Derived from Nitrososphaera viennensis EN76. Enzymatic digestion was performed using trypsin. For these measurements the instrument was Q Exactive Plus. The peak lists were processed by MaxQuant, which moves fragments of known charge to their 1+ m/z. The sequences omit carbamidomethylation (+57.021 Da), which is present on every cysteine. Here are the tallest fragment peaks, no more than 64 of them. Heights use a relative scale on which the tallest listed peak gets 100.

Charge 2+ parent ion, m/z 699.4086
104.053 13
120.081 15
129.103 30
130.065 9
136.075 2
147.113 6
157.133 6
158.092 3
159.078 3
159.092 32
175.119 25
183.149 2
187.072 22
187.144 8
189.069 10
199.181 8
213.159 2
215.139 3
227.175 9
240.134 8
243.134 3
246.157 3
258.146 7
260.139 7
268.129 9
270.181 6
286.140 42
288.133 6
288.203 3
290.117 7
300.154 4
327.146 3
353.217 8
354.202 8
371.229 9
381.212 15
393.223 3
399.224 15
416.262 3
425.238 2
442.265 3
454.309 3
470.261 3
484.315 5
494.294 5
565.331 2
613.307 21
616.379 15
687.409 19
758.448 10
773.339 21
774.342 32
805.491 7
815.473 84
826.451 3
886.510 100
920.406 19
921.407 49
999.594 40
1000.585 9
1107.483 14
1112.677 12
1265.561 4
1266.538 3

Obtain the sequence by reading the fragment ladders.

The precursor is at m/z 699.4086, its charge is 2+, and its neutral mass is 1396.803 Da.

y ions: C-terminus first, starting mass water plus a proton (19.018):
y1 175.119: +156.101 = R
y2 288.203: +113.084 = L/I
y ion 416.262: +128.059 = tentatively Q, or A + G, order unknown
y ion 616.379: +200.117 = tentatively L/I + S, or T + V, order unknown
y ion 687.409: +71.030 = A
y ion 758.448: +71.039 = A
y ion 815.473: +57.025 = G
y ion 886.510: +71.037 = A
y ion 999.594: +113.084 = L/I
y ion 1112.677: +113.083 = L/I
Last y ion to MH+: 285.13 = tentatively E + R, or V + W, order unknown

b ladder from the N-terminus, baseline proton = 1.007:
b ion 187.072: +186.065 = tentatively W, or A + D, or E + G, order unknown
b ion 286.140: +99.068 = V
b ion 399.224: +113.084 = L/I

Together the steps give [gap 186.065]VLLAGAA[gap 200.117][gap 128.059]LR, with each open stretch written as its mass. Any L could be I.

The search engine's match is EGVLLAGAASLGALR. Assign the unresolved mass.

Gap 186.065 -> EG (186.064)
Gap 200.117 -> SL (200.116)
Gap 128.059 -> GA (128.059)
Calculated mass 1396.804 Da; observed 1396.803 Da.

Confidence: 0.99
Annotation: 158.092 -> y1-NH3, 159.078 -> a2, 175.119 -> y1, 187.072 -> b2, 199.181 -> LL-CO internal, 213.159 -> VL internal, 227.175 -> LL internal, 258.146 -> a3, 268.129 -> b3-H2O, 270.181 -> GVL internal, 286.140 -> b3, 288.203 -> y2, 371.229 -> a4, 381.212 -> b4-H2O, 399.224 -> b4, 416.262 -> y4, 494.294 -> b5-H2O, 565.331 -> b6-H2O, 616.379 -> y6, 687.409 -> y7, 758.448 -> y8, 815.473 -> y9, 886.510 -> y10, 999.594 -> y11, 1112.677 -> y12